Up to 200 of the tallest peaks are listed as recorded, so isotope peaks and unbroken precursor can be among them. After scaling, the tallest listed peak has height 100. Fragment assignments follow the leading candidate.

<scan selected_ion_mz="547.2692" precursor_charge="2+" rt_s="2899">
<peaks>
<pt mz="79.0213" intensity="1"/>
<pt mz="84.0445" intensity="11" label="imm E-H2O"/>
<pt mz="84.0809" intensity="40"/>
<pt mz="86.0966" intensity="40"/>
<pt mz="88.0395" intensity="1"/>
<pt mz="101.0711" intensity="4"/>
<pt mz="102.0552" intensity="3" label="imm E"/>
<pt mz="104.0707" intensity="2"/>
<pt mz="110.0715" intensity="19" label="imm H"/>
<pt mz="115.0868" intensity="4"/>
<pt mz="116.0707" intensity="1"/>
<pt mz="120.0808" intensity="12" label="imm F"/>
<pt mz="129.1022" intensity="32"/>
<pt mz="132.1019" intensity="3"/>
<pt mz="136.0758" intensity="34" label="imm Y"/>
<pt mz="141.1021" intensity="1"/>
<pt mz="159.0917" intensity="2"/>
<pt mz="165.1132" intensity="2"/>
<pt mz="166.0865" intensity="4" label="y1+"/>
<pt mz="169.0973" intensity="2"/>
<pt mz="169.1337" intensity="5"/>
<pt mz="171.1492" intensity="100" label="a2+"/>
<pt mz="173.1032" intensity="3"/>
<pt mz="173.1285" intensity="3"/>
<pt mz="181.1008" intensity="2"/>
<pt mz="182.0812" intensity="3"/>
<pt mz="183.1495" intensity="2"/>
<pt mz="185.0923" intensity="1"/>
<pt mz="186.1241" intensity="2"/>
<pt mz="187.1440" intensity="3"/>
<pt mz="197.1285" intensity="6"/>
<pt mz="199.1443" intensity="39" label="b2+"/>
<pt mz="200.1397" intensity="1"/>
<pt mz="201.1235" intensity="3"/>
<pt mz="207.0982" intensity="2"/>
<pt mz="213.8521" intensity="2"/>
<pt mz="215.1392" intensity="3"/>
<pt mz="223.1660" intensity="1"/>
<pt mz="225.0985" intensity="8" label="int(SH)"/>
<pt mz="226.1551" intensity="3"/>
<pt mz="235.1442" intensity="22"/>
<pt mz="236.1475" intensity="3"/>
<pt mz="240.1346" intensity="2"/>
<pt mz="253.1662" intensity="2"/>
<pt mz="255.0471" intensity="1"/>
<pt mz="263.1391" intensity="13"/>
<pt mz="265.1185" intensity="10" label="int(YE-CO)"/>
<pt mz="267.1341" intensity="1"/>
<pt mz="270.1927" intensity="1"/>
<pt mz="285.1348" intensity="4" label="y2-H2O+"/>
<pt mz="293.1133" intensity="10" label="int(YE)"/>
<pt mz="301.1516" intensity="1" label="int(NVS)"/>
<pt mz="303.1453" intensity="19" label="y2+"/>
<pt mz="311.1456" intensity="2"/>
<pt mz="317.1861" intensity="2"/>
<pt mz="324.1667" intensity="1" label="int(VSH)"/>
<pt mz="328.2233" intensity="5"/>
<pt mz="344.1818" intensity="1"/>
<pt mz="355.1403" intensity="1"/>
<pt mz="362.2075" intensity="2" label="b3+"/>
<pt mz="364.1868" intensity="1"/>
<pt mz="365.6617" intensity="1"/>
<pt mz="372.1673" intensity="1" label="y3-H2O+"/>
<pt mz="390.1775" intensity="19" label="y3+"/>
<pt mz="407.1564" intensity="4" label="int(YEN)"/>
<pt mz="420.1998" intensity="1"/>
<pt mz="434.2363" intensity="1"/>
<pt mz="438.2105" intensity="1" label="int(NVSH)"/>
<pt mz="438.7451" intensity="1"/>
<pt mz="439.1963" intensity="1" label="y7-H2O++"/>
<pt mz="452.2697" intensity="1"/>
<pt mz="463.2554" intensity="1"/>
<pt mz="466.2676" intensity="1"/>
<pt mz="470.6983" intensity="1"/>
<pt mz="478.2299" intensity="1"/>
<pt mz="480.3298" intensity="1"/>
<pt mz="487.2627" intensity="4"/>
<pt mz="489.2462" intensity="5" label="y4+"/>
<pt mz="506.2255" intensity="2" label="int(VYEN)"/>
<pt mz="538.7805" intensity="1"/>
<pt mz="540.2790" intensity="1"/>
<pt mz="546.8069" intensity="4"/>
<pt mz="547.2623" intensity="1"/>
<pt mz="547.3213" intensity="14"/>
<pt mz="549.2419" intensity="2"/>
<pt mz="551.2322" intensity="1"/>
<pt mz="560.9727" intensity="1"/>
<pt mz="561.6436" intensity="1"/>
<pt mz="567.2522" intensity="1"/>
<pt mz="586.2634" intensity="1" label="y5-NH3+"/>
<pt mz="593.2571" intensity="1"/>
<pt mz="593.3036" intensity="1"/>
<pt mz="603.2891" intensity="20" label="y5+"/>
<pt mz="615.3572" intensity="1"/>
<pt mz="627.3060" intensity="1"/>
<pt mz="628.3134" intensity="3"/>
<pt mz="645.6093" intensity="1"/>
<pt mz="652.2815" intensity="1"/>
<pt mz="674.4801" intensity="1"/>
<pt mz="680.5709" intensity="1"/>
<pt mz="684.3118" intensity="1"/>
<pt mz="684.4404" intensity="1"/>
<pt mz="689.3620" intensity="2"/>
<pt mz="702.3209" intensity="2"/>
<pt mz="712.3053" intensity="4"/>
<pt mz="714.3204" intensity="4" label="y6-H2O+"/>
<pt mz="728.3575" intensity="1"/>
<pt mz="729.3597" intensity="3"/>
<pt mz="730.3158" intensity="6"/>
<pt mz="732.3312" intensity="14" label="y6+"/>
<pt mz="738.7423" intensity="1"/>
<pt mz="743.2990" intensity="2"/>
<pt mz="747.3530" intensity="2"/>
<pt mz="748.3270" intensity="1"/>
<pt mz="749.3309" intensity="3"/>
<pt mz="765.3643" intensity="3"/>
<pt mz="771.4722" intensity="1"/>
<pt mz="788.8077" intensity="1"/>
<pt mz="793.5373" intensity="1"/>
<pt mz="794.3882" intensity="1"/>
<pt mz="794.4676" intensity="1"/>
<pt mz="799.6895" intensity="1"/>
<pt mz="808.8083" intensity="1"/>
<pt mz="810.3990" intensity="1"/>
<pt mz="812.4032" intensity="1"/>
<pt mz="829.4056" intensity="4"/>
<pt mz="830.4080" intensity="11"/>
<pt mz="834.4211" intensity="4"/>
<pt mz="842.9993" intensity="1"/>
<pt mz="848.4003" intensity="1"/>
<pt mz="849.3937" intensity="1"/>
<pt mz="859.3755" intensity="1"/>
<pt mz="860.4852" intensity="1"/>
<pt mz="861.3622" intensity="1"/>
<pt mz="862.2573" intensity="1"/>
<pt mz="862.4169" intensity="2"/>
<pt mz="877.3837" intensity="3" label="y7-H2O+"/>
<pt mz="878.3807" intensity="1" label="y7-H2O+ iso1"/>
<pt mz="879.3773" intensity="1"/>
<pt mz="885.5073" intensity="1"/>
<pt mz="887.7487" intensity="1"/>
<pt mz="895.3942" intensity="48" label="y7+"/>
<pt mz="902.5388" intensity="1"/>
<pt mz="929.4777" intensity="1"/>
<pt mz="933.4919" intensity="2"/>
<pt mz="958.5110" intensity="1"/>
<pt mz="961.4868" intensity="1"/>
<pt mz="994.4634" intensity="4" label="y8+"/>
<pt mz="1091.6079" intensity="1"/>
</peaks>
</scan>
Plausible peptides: {"VVYENVSHF": "very high"}
Calculated monoisotopic mass: 1092.5240 Da
Matched intensity: 53%
Bond coverage: 8 of 8
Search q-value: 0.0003
From protein: Solute carrier family 25 member 32 (SLC25A32, Q9H2D1)
Location: 298-306
Further peaks fit a co-eluting peptide: YVTTSTRTY [z=2] - y1+ 182.08, b2+ 263.14, b3+ 364.19, y4+ 540.28, y5+ 627.31, y6+ 728.36, y7+ 829.41

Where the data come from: The study's record names Homo sapiens and Human immunodeficiency virus 1. The sample: strain: CD4.221-C*12:02; material: B lymphoblastoid cells; treatment: HIV-1 NL4-3 PolV472A infection; genotype: virus Pol V472A mutant; time: 3 days post infection; extract: HLA class I peptides (W6/32 immunoprecipitation); fraction: even fraction pool. The peptides were not produced by a protease digestion step. MS used: Q Exactive HF.